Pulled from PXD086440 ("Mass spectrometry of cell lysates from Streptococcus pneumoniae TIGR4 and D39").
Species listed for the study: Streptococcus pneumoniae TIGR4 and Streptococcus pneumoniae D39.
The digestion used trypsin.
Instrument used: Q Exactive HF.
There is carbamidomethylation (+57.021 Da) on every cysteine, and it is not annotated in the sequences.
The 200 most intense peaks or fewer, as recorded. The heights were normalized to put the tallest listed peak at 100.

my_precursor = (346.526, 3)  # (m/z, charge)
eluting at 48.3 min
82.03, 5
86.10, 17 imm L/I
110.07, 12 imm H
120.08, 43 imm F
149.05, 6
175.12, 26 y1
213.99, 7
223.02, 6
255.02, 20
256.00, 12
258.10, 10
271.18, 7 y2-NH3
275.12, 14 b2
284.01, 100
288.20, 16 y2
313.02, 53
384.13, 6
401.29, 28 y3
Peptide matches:
1. HHGGTFLIR	0.50
2. HHGGTFIIR	0.50
These differ only by I and L, which have the same mass.